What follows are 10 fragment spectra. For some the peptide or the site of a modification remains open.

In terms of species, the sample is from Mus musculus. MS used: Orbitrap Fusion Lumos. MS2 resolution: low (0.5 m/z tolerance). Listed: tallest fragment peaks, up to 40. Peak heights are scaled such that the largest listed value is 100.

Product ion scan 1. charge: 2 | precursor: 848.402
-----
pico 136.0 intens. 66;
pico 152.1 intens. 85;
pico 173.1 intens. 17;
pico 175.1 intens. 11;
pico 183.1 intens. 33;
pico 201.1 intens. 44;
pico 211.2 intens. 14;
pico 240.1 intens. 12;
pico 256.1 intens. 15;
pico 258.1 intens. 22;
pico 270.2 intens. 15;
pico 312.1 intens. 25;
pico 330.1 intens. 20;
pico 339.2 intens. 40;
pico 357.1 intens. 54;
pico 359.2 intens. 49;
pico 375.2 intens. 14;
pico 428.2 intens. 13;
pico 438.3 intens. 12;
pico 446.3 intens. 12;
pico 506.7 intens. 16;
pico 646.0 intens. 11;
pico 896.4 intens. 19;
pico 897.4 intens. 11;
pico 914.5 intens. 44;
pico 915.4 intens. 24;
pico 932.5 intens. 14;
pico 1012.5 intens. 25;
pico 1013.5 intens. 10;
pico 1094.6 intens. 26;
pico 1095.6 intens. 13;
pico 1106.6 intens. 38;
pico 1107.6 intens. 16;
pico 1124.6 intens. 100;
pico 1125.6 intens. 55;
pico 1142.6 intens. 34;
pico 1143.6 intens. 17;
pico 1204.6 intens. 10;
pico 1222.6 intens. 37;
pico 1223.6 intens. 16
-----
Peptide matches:
- VTSSVPLPSGGTSS[Phospho]PSR (prob. 50%)
- VTSSVPLPSGGTS[Phospho]SPSR (prob. 30%)
- VTSSVPLPSGGT[Phospho]SSPSR (prob. 15%)
- VTSSVPLPS[Phospho]GGTSSPSR (prob. 5%)
Labelled peaks for the leading candidate: y(12)-H3PO4+ at 1124.6, b(4)-H2O+ at 357.1, y(3)+ at 359.2, b(2)+ at 201.1, y(10)-H3PO4+ at 914.5, y(12)+ at 1222.6, b(2)-H2O+ at 183.1, y(10)+ at 1012.5, a(2)+ at 173.1, y(10)++ at 506.7, b(3)-H2O+ at 270.2, b(4)+ at 375.2, y(4)-H3PO4+ at 428.2, a(5)+ at 446.3, y(1)+ at 175.1, y(12)-H2O+ at 1204.6, y(10)+ 13C at 1013.5

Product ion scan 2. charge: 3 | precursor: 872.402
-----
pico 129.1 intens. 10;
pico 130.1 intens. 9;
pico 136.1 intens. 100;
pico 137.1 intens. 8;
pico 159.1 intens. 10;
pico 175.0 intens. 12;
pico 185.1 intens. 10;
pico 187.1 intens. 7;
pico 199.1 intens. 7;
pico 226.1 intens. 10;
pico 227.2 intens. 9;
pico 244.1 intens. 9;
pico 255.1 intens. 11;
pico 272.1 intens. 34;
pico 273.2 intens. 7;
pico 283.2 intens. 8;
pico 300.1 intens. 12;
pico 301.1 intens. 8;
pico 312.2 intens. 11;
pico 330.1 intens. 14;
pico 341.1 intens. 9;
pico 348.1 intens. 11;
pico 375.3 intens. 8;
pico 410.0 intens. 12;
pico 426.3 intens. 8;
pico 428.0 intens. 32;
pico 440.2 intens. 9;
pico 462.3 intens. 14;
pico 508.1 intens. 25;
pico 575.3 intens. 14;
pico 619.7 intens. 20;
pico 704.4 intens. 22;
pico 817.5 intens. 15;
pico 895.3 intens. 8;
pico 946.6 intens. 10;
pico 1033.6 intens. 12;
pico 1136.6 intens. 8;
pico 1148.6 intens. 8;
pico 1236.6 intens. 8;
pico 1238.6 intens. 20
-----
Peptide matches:
- WILSSAAPQGS[Phospho]DSSDSELELSTVR (prob. 25%)
- WILSSAAPQGSDS[Phospho]SDSELELSTVR (prob. 25%)
- WILSSAAPQGSDSS[Phospho]DSELELSTVR (prob. 20%)
- WILSS[Phospho]AAPQGSDSSDSELELSTVR (prob. 15%)
Labelled peaks for the leading candidate: a(2)+ at 272.1, y(6)+ at 704.4, y(7)+ at 817.5, y(4)+ at 462.3, y(5)+ at 575.3, y(9)+ at 1033.6, b(2)+ at 300.1, y(1)+ at 175.0, imm W at 159.1, y(8)+ at 946.6, y(16)++ at 895.3, y(10)+ at 1148.6, b(2)-NH3+ at 283.2, y(3)+ at 375.3

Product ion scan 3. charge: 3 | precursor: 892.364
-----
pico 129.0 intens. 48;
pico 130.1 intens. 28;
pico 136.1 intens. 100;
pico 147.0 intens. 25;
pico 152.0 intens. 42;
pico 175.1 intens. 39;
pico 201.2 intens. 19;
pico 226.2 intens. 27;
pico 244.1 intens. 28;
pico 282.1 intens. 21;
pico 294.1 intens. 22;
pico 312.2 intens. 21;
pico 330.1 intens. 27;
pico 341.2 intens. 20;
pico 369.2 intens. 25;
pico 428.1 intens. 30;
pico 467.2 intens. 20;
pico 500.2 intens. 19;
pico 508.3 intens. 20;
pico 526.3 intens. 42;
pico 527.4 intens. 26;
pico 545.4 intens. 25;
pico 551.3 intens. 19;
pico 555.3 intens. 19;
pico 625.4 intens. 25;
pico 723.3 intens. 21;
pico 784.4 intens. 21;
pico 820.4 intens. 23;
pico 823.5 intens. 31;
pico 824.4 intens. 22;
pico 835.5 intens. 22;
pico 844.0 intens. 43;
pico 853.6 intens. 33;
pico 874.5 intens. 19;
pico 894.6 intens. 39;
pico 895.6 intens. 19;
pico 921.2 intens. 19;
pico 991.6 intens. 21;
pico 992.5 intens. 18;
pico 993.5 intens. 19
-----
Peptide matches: none found

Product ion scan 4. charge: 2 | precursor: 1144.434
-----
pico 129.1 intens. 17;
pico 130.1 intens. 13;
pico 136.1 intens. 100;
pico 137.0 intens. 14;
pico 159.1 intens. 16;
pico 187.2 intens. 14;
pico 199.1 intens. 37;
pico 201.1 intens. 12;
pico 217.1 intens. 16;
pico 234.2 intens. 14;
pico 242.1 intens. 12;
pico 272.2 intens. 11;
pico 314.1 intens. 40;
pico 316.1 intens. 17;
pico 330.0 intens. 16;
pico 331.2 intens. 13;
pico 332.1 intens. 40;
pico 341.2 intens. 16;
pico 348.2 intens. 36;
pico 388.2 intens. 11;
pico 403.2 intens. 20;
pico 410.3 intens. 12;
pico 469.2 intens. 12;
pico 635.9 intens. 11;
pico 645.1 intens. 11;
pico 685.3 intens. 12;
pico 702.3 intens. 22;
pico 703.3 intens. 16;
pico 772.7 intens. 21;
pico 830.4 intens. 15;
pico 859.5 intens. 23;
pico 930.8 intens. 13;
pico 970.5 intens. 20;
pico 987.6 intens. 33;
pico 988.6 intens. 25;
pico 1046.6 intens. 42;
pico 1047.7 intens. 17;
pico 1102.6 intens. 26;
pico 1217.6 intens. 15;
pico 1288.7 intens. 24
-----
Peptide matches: no peptide assigned

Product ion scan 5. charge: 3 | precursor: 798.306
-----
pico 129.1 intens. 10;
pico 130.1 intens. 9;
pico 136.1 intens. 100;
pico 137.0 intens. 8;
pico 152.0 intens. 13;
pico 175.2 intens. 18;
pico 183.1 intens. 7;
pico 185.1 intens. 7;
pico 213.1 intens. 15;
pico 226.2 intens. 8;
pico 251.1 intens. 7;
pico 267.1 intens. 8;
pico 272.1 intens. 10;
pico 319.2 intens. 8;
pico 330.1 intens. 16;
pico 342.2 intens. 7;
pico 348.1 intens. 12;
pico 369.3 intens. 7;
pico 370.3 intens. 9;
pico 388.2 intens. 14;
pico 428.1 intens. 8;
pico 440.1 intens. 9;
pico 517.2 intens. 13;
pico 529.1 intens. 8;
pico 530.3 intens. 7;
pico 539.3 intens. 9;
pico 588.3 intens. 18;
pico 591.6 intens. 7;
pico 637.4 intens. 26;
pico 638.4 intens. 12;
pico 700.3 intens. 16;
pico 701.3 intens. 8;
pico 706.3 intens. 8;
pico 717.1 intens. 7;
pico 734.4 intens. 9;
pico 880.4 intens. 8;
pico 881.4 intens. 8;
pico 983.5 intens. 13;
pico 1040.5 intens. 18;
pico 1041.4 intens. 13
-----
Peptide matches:
- SYHEAYEPDYGGGYS[Phospho]PSYDR (prob. 98%)
Labelled peaks: imm Y at 136.1, y(5)+ at 637.4, b(5)+ at 588.3, y(10)-H3PO4+ at 1040.5, y(1)+ at 175.2, b(3)+ at 388.2, b(4)+ at 517.2, y(9)-H3PO4+ at 983.5, y(10)-H3PO4+ 13C at 1041.4, y(5)+ 13C at 638.4, y(2)-H2O+ at 272.1, b(7)+ at 880.4, y(5)++ at 319.2, y(6)-H3PO4+ at 706.3, b(2)+ at 251.1

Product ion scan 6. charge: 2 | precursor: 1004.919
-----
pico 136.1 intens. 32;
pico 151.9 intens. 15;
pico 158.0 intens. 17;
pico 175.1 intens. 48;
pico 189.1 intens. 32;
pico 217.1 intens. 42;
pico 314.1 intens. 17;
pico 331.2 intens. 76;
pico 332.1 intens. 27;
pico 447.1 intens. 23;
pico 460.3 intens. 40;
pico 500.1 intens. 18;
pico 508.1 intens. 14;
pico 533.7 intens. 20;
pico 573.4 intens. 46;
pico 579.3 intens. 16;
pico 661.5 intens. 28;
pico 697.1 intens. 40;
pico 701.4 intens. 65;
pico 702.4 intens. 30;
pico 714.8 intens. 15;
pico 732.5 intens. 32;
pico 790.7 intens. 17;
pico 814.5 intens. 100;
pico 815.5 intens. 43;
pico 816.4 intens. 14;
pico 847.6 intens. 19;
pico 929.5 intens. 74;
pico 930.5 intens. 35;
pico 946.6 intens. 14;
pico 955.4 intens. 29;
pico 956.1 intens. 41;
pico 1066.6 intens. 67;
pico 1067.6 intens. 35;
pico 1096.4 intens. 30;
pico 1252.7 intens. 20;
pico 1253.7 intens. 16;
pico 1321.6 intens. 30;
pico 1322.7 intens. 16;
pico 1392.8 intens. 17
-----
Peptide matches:
- SEDDAAS[Phospho]GEHDIQIEGVR at M+1 (prob. 99%)
Labelled peaks: y(7)+ at 814.5, y(3)+ at 331.2, y(8)+ at 929.5, y(9)+ at 1066.6, y(6)+ at 701.4, y(1)+ at 175.1, y(5)+ at 573.4, y(7)+ 13C at 815.5, b(2)+ at 217.1, y(13)-H3PO4++ at 697.1, y(4)+ at 460.3, y(8)+ 13C at 930.5, y(9)+ 13C at 1067.6, a(2)+ at 189.1, y(14)-H3PO4++ at 732.5, y(6)+ 13C at 702.4, y(12)-H3PO4+ at 1321.6, b(11)-H3PO4+ at 1096.4, precursor-H3PO4++ at 955.4, y(12)-H3PO4++ at 661.5, b(3)+ at 332.1, b(4)+ at 447.1, y(11)+ at 1252.7, y(9)++ at 533.7, y(16)-H3PO4++ at 847.6, b(5)-H2O+ at 500.1, b(3)-H2O+ at 314.1, y(13)-H3PO4+ at 1392.8, y(1)-NH3+ at 158.0, b(15)-H3PO4++ at 790.7, y(12)-H3PO4+ 13C at 1322.7, y(11)+ 13C at 1253.7

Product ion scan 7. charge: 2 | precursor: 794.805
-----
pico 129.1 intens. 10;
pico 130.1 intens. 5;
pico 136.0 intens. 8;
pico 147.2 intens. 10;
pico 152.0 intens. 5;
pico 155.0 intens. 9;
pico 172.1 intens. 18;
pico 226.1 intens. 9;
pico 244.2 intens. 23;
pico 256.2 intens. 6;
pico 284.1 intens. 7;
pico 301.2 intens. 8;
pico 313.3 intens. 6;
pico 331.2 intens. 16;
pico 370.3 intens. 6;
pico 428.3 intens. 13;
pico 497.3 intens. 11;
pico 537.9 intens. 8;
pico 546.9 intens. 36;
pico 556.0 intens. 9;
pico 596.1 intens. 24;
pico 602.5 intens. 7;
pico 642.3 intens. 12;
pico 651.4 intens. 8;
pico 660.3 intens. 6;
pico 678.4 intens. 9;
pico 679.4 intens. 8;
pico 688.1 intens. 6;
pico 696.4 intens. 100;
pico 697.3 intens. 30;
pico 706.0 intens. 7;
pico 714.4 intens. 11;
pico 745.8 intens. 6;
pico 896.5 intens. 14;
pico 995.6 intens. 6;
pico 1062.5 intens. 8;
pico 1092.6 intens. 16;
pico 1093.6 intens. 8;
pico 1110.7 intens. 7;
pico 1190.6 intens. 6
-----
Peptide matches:
- GNEPGSERS[Phospho]PS[Phospho]PSK (prob. 65%)
- GNEPGS[Phospho]ERSPS[Phospho]PSK (prob. 20%)
- GNEPGS[Phospho]ERS[Phospho]PSPSK (prob. 10%)
Labelled peaks for the leading candidate: y(10)++ or y(11)-H3PO4++ at 596.1, b(2)+ at 172.1, y(3)+ at 331.2, b(9)-H3PO4+ at 896.5, y(5)-H3PO4+ at 497.3, y(1)-H2O+ at 129.1, y(1)+ at 147.2, b(2)-NH3+ at 155.0, b(12)++ at 678.4, b(3)+ at 301.2, b(3)-NH3+ at 284.1, y(12)-H3PO4++ at 660.3, y(3)-H2O+ at 313.3, a(4)+ at 370.3, y(11)-H3PO4+ at 1190.6

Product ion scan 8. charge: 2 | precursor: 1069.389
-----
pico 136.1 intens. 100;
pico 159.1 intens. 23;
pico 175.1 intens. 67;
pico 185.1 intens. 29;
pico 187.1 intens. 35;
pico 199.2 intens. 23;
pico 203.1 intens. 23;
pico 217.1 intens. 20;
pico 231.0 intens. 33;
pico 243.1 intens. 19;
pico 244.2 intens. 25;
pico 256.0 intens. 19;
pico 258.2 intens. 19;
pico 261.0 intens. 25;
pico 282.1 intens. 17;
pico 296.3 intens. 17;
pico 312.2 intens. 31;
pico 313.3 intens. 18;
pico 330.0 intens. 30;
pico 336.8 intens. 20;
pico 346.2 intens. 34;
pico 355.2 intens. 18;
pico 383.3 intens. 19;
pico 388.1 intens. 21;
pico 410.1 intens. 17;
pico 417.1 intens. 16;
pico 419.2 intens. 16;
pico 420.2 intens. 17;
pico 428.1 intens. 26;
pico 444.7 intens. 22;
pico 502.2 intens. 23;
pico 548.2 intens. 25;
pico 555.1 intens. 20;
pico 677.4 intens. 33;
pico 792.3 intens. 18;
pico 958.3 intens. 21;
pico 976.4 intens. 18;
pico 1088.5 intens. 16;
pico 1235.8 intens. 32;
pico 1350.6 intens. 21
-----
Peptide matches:
- DDDSSVADFLNS[Phospho]DEEEDR (prob. 95%)
Labelled peaks: y(1)+ at 175.1, b(3)+ at 346.2, b(2)+ at 231.0, y(5)+ at 677.4, y(4)+ at 548.2, a(2)+ at 203.1, b(5)-H2O+ at 502.2, y(11)-H3PO4+ at 1350.6, y(6)+ at 792.3, y(9)-H3PO4+ at 1088.5, y(3)+ at 419.2

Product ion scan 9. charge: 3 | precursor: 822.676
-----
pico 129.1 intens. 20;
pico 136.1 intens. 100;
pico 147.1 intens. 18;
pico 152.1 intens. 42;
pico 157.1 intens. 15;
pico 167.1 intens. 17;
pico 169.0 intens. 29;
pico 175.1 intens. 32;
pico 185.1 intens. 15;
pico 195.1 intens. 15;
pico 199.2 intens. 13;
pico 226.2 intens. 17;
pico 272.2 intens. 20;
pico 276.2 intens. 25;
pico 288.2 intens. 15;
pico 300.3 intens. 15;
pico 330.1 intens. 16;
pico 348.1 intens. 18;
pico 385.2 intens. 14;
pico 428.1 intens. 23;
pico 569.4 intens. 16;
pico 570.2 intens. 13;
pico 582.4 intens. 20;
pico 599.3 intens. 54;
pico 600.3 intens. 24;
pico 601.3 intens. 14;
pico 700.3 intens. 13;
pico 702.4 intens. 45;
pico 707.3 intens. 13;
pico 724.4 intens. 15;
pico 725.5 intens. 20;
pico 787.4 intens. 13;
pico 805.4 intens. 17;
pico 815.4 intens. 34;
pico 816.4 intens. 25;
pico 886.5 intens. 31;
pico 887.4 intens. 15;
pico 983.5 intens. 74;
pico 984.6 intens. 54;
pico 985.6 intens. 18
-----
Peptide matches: no peptide assigned

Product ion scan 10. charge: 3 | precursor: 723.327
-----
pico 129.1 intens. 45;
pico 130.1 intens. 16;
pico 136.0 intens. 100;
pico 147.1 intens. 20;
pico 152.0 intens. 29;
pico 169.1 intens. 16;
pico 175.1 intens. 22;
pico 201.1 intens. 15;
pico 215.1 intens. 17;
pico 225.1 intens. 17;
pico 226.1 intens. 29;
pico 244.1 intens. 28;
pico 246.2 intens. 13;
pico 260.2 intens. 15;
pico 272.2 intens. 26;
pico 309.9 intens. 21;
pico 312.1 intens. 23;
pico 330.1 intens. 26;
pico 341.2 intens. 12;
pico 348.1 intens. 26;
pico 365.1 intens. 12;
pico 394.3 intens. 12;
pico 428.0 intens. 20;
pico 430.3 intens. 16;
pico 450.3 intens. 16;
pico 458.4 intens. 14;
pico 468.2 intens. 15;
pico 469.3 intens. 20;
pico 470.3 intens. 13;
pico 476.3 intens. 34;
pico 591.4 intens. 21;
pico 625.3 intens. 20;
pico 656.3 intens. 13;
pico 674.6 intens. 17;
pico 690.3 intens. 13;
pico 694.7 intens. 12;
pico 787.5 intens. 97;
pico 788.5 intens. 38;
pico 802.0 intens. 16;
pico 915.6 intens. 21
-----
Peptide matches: none found